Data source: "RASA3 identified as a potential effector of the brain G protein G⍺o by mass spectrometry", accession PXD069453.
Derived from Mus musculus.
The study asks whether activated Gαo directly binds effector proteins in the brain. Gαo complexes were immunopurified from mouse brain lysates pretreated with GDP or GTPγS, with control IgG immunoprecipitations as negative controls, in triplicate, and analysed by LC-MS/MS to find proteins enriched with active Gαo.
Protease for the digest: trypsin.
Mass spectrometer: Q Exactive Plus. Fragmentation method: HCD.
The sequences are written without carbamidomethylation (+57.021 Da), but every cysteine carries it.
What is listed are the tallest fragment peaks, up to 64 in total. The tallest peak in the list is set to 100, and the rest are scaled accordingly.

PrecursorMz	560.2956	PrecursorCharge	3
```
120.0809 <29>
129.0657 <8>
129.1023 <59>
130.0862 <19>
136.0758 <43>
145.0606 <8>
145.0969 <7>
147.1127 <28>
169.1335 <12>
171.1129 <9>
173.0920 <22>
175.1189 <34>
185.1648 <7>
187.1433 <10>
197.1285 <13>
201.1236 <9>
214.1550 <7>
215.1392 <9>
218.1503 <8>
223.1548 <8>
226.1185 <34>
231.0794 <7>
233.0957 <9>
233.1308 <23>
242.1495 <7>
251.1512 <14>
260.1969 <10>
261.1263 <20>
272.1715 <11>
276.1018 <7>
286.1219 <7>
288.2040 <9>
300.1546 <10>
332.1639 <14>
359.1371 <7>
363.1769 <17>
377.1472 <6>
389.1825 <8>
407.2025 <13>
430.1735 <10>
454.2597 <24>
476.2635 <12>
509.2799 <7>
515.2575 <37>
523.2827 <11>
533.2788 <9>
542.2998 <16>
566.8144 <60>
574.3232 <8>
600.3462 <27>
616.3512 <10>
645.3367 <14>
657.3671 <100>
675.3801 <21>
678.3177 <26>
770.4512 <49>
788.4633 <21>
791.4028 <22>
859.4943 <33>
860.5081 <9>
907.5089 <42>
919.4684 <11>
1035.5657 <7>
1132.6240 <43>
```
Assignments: y1 = 175.12; y5 = 600.35; y6 = 657.37; y7 = 770.45; y8 = 907.51; y8 2+ = 454.26; y9 = 1035.57; y10 = 1132.62; y10 2+ = 566.81; y11 2+ = 616.35; b2 = 145.06; b3 = 276.10; b4 = 377.15; y9-H2O 2+ = 509.28; b4-H2O = 359.14; b5-H2O = 430.17; int(PQH) = 363.18; int(PQHL) = 476.26; int(PQHLG) = 533.28
Proposed peptide: SGMTAVPQHLGPSLQR
Confidence: firm
Formula: C71H119N23O22S; Calculated mass: 1677.8621 Da; Precursor mass error: +1.7 ppm; Share of listed intensity explained: 40%; Bonds covered: 11 of 15; Species: Mus musculus; Measured neutral mass: 1677.865 Da